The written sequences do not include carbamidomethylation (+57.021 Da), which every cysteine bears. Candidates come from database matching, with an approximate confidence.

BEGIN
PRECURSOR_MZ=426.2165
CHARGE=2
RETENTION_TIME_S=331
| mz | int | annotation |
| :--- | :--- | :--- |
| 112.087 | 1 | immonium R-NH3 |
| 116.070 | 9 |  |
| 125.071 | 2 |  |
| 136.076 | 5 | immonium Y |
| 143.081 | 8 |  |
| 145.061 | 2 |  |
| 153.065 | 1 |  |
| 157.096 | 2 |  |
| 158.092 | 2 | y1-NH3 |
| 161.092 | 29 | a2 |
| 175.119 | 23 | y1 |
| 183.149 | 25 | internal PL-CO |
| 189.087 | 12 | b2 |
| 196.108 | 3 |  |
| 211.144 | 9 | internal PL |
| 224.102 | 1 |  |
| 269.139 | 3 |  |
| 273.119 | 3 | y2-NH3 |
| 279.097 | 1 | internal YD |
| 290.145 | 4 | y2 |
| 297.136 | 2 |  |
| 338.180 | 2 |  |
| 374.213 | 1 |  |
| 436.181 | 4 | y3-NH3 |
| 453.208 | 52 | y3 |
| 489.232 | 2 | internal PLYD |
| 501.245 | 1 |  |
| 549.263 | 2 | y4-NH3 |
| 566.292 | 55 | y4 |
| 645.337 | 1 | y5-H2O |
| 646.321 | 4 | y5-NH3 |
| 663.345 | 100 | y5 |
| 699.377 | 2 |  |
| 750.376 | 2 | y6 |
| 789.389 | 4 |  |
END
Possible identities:
#1 TSPLYDR (prob. 0.99)
Modified residues: none
Elemental formula: C37H58N10O13
Theoretical neutral mass: 850.4185 Da
Precursor error: -0.0 ppm
Share of listed intensity explained: 89%
Bonds covered: 6 of 6
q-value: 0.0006
Neutral mass: 850.418 Da
Stretches of unproven order: none

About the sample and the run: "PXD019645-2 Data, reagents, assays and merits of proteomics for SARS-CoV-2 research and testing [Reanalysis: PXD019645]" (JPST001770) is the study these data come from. The digest was prepared with trypsin. Instrument: Orbitrap Fusion Lumos.